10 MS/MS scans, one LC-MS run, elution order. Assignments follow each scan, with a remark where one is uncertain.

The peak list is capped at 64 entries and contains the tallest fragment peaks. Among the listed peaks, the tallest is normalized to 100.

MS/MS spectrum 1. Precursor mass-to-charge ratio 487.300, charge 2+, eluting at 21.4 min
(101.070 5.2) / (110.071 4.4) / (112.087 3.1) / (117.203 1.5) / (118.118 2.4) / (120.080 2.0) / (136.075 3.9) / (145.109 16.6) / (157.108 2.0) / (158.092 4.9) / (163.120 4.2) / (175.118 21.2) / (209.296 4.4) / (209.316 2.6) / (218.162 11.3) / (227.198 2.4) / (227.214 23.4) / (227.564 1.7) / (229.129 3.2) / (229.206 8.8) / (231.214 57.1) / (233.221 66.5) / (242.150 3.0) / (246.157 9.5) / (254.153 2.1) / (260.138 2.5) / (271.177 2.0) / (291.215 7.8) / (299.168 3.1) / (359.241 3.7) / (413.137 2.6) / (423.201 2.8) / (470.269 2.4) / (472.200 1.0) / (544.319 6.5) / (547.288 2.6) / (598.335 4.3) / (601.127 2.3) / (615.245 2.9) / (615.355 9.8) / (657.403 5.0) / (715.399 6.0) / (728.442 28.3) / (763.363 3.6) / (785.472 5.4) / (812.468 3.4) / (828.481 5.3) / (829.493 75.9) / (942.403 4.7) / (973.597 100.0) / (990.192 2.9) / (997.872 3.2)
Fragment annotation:
175.118 → y1 +R
615.355 → y6
246.157 → b1 +[iTRAQ4plex]-T
359.241 → b2 +L
544.319 → b4 +QG
657.403 → b5 +L
728.442 → b6 +A
157.108 → y1-H2O
158.092 → y1-NH3
229.129 → y2-NH3
598.335 → y6-NH3
470.269 → b3-NH3
218.162 → a1
101.070 → imm(Q)
112.087 → imm(R-NH3)
145.109 → intact tag
What it could be:
1. [iTRAQ4plex]-TLQGLAAR [very strong]

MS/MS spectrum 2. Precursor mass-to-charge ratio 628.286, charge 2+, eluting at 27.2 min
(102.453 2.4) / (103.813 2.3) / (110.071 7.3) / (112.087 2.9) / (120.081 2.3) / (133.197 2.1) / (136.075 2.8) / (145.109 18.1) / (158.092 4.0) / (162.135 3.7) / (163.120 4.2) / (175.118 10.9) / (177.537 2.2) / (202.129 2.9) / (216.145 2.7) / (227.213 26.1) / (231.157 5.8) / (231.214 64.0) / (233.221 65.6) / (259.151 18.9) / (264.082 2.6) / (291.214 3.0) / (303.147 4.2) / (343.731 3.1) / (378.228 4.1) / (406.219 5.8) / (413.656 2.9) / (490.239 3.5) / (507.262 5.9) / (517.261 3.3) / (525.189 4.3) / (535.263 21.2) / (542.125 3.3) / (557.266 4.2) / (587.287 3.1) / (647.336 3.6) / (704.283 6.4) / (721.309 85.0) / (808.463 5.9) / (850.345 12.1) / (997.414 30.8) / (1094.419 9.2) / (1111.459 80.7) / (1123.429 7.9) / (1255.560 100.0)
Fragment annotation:
175.118 → y1 +R
525.189 → y5
721.309 → y7 +PV
850.345 → y8 +E
997.414 → y9 +F
259.151 → b1 +[iTRAQ4plex]-N
406.219 → b2 +F
535.263 → b3 +E
158.092 → y1-NH3
704.283 → y7-NH3
231.157 → a1
378.228 → a2
507.262 → a3
1255.560 → precursor
112.087 → imm(R-NH3)
120.081 → imm(F)
145.109 → intact tag
What it could be:
1. [iTRAQ4plex]-NFEPVGGSC[Methylthio]R [very strong]

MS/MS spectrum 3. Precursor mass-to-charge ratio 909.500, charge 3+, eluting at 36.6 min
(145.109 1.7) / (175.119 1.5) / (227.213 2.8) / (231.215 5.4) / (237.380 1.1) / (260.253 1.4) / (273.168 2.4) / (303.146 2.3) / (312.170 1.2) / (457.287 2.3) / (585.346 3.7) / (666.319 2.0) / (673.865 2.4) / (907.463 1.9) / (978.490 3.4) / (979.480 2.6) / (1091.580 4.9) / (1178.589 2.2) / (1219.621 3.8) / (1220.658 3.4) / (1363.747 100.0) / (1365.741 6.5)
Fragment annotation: -
What it could be: unknown

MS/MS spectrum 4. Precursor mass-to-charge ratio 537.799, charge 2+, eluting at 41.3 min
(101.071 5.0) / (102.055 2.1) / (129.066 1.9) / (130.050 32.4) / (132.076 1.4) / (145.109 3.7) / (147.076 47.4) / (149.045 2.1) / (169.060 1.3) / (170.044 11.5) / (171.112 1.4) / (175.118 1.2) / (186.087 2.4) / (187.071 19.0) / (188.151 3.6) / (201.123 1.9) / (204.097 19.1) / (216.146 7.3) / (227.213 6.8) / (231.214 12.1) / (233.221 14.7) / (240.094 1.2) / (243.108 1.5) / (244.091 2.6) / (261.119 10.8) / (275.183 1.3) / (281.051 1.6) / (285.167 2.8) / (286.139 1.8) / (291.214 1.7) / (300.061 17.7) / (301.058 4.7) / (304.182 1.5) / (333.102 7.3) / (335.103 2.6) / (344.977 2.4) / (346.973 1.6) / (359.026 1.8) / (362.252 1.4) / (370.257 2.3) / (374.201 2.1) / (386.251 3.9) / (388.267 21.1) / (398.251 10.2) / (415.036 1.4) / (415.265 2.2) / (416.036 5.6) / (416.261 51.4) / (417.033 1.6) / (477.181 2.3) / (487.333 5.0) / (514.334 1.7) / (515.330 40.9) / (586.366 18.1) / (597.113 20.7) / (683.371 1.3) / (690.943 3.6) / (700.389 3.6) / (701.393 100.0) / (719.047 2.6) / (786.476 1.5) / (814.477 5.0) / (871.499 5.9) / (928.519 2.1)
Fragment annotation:
147.076 → y1 +Q
204.097 → y2 +G
261.119 → y3 +G
374.201 → y4 +I
216.146 → b1 +[iTRAQ4plex]-A
416.261 → b3 +SI
515.330 → b4 +V
586.366 → b5 +A
701.393 → b6 +D
814.477 → b7 +I
871.499 → b8 +G
928.519 → b9 +G
129.066 → y1-H2O
130.050 → y1-NH3
186.087 → y2-H2O
187.071 → y2-NH3
243.108 → y3-H2O
244.091 → y3-NH3
285.167 → b2-H2O
398.251 → b3-H2O
188.151 → a1
275.183 → a2
388.267 → a3
487.333 → a4
171.112 → int(VA)
201.123 → int(SI)
286.139 → int(VAD)
101.071 → imm(Q)
145.109 → intact tag
What it could be:
1. [iTRAQ4plex]-ASIVADIGGQ [very strong]

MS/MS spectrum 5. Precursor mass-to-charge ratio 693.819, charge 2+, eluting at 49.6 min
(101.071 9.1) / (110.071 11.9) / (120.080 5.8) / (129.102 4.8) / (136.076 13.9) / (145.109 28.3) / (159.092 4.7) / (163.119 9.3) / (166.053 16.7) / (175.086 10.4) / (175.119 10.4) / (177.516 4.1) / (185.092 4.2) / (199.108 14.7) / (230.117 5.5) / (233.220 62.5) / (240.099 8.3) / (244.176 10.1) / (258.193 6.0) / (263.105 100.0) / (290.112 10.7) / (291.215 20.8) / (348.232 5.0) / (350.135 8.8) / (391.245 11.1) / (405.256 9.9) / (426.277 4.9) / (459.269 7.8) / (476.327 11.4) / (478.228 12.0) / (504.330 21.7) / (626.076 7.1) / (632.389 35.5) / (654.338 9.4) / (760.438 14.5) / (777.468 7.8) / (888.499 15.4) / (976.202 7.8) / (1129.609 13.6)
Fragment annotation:
166.053 → y1 +M[Oxidation]
263.105 → y2 +P
350.135 → y3 +S
244.176 → b1 +[iTRAQ4plex]-V
391.245 → b2 +F
504.330 → b3 +L
632.389 → b4 +Q
760.438 → b5 +Q
888.499 → b6 +Q
199.108 → y2-CH4SO
476.327 → a3
185.092 → int(SP)
101.071 → imm(Q)
120.080 → imm(F)
145.109 → intact tag
What it could be:
1. [iTRAQ4plex]-VFLQQQC[Methylthio]SPM[Oxidation] [very strong]

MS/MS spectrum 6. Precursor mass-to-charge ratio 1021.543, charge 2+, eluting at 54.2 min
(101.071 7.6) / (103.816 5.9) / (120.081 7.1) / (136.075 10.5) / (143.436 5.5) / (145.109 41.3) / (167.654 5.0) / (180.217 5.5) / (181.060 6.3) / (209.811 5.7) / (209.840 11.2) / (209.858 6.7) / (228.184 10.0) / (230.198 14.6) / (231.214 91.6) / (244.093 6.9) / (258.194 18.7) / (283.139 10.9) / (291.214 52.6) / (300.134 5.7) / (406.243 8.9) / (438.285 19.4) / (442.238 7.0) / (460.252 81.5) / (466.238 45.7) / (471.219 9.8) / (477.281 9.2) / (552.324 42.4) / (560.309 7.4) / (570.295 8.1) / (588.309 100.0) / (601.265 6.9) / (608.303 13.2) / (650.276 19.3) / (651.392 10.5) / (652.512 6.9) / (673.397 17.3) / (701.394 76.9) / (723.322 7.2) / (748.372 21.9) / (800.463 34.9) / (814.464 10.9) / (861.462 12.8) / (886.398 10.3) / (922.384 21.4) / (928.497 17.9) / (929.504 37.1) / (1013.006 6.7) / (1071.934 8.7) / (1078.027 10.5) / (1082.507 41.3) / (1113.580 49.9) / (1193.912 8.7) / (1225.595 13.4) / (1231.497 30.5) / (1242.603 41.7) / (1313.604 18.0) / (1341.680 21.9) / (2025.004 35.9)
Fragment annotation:
291.214 → y1 +K[iTRAQ4plex]
438.285 → y2 +F
552.324 → y3 +N
651.392 → y4 +V
814.464 → y5 +Y
928.497 → y6 +N
1113.580 → y8 +GQ
1341.680 → y10 +VE
258.194 → b1 +[iTRAQ4plex]-L
460.252 → b3 +SN[Deamidated]
588.309 → b4 +Q
701.394 → b5 +L
800.463 → b6 +V
929.504 → b7 +E
1225.595 → y9-NH3
442.238 → b3-H2O
570.295 → b4-H2O
230.198 → a1
673.397 → a5
244.093 → int(N[Deamidated]Q)
101.071 → imm(Q)
120.081 → imm(F)
136.075 → imm(Y)
145.109 → intact tag
What it could be:
1. [iTRAQ4plex]-LSN[Deamidated]QLVEGQNYVNFK[iTRAQ4plex] [very strong]

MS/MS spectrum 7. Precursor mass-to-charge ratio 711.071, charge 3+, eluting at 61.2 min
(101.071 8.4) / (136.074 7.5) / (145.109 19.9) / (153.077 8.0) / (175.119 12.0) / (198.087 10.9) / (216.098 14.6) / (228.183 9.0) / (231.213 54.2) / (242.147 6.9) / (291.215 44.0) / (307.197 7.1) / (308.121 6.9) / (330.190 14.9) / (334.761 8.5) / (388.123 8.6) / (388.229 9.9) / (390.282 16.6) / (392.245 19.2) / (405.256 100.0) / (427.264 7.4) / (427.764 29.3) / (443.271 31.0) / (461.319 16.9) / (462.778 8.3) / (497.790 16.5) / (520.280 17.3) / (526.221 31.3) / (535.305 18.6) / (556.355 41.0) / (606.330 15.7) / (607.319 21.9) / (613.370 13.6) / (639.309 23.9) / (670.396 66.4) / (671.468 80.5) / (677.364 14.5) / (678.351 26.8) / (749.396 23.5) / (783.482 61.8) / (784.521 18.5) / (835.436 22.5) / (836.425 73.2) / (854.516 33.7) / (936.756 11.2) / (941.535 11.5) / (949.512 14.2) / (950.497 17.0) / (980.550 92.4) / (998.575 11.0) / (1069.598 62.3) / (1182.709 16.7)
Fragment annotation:
291.215 → y1 +K[iTRAQ4plex]
405.256 → y2 +N
520.280 → y3 +N[Deamidated]
607.319 → y4 +S
678.351 → y5 +A
749.396 → y6 +A
836.425 → y7 +S
949.512 → y8 +I
330.190 → b2 +[iTRAQ4plex]-NA
443.271 → b3 +L
556.355 → b4 +I
613.370 → b5 +G
670.396 → b6 +G
783.482 → b7 +I
854.516 → b8 +A
941.535 → b9 +S
998.575 → b10 +G
1069.598 → b11 +A
1182.709 → b12 +L
388.229 → y2-NH3
980.550 → b10-H2O
198.087 → int(ASG-H2O)
216.098 → int(ASG)
242.147 → int(GIA)
145.109 → intact tag
What it could be:
1. [iTRAQ4plex]-NALIGGIASGALISAASN[Deamidated]NK[iTRAQ4plex] [very strong]

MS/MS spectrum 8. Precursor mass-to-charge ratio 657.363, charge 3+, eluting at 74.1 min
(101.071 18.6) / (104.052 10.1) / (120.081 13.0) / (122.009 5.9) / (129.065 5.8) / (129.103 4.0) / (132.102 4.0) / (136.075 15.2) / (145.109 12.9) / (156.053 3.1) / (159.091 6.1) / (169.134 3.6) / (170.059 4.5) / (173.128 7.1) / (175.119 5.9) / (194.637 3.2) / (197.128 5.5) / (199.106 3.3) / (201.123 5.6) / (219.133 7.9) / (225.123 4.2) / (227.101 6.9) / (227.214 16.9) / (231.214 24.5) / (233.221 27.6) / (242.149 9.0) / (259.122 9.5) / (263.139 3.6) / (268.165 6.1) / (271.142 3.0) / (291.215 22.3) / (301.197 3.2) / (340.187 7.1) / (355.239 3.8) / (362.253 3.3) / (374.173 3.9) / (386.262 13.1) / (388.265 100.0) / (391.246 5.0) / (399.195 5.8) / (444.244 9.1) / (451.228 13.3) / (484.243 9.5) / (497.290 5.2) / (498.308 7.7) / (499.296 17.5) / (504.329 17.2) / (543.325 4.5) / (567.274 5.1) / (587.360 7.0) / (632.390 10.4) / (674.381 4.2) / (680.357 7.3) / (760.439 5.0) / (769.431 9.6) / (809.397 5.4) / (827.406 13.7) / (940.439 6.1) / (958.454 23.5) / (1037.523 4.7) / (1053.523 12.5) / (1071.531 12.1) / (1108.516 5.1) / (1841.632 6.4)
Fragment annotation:
291.215 → y1 +K[iTRAQ4plex]
388.265 → y2 +P
194.637 → y2²⁺
587.360 → y4 +AQ
484.243 → b5
827.406 → b8 +TIE
958.454 → b9 +M
1071.531 → b10 +I
499.296 → y3-NH3
769.431 → y6-NH3
498.308 → y8-NH3²⁺
567.274 → b6-H2O
680.357 → b7-H2O
809.397 → b8-H2O
940.439 → b9-H2O
1053.523 → b10-H2O
199.106 → int(PE-CO)
227.101 → int(PE)
242.149 → int(LQ)
271.142 → int(QAA)
340.187 → int(PEL)
374.173 → int(IEM)
399.195 → int(QAAQ)
101.071 → imm(Q)
104.052 → imm(M)
145.109 → intact tag
What it could be:
1. SGPELTIEMILQAAQPK[iTRAQ4plex] [strong]

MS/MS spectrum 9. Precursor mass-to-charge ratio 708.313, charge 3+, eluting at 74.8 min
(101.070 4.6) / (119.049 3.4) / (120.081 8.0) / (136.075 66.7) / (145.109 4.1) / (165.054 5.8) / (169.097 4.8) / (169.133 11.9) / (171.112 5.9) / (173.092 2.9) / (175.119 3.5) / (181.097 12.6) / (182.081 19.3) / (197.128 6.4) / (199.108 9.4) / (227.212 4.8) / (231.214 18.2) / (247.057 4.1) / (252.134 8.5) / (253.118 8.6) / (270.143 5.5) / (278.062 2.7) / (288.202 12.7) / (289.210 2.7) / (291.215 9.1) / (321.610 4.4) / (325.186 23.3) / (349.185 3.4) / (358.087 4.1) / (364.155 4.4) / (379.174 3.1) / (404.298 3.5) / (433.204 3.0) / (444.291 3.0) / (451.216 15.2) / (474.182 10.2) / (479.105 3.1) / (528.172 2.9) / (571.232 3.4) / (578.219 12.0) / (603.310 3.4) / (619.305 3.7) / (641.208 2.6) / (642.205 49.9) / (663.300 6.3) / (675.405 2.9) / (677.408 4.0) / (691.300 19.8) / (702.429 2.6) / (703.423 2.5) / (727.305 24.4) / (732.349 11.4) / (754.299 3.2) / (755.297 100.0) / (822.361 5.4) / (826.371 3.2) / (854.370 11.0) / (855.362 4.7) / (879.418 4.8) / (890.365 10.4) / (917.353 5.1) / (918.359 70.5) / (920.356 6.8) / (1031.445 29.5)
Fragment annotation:
182.081 → y1 +Y
253.118 → y2 +A
451.216 → y4 +PT
619.305 → y6 +PA
379.174 → b2 +[iTRAQ4plex]-SM[Oxidation]
528.172 → b3 +C[Methylthio]
642.205 → b4 +N
755.297 → b5 +I
918.359 → b6 +Y
1031.445 → b7 +I
433.204 → y4-H2O
578.219 → b4-CH4SO
691.300 → b5-CH4SO
727.305 → a5
890.365 → a6
169.097 → int(PA)
169.133 → int(PV-CO)
171.112 → int(PT-CO)
173.092 → int(TA)
181.097 → int(PT-H2O)
197.128 → int(PV)
199.108 → int(PT)
247.057 → int(C[Methylthio]P)
252.134 → int(APT-H2O)
270.143 → int(APT)
278.062 → int(QC[Methylthio])
325.186 → int(PVQ)
474.182 → int(PVQC[Methylthio])
571.232 → int(PVQC[Methylthio]P)
101.070 → imm(Q)
136.075 → imm(Y)
145.109 → intact tag
What it could be:
1. [iTRAQ4plex]-SM[Oxidation]C[Methylthio]NIYIPVQC[Methylthio]PAPTAY [very strong]

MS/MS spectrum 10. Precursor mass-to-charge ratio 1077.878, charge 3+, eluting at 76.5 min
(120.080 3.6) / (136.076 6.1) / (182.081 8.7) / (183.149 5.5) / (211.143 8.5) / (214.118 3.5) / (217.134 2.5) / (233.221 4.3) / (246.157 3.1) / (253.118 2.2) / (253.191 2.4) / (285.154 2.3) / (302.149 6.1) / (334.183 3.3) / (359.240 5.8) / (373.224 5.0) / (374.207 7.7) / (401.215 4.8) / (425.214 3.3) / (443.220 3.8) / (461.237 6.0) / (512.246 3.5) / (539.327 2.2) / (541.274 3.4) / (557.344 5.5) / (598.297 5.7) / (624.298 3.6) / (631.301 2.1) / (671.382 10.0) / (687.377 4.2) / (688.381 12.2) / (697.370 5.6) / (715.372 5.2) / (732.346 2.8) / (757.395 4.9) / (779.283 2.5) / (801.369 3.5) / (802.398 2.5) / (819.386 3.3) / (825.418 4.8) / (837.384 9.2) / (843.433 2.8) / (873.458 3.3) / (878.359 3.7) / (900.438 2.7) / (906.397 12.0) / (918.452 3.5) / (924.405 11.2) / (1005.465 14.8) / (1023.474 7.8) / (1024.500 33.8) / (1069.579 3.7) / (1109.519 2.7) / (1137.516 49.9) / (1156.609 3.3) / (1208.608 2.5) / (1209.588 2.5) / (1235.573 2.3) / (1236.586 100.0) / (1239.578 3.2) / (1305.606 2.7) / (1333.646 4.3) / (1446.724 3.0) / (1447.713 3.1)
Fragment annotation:
182.081 → y1 +Y
253.118 → y2 +A
246.157 → b1 +[iTRAQ4plex]-T
359.240 → b2 +L
557.344 → b4 +PT
688.381 → b5 +M
837.384 → b6 +C[Methylthio]
924.405 → b7 +S
1023.474 → b8 +V
1137.516 → b9 +N
1236.586 → b10 +V
1333.646 → b11 +P
1446.724 → b12 +L
539.327 → b4-H2O
906.397 → b7-H2O
1005.465 → b8-H2O
1109.519 → a9
183.149 → int(LP-CO)
211.143 → int(LP)
214.118 → int(VN)
285.154 → int(GVGA)
374.207 → int(PLY)
136.076 → imm(Y)
What it could be:
1. [iTRAQ4plex]-TLPTMC[Methylthio]SVNVPLYETTTSVPLGVGIGVGAY via the M+2 peak [strong]

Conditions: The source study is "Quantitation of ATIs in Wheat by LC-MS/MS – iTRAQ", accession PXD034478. The study's record names Triticum aestivum and Triticum turgidum subsp. durum. Amylase/trypsin inhibitors (ATIs) were silenced in common wheat (Bobwhite, by RNAi) and durum wheat (Svevo, by CRISPR-Cas9 editing), and controls and silenced lines were compared by several LC-MS/MS quantitation approaches. In this iTRAQ dataset each durum or common wheat repetition combined the control cultivar (two channels) and one silenced line (two channels) in a 4-plex, fractionated into 12 high-pH fractions. Experimental condition: material: wholemeal flour (grain); extract: total extractable protein (50% 1-propanol, Tris-HCl, DTT), tryptic peptides; itraq mix: control cultivar (114, 116) and ATI-silenced line (115, 117). Protease for the digest: trypsin. Spectra were acquired on Q Exactive HF.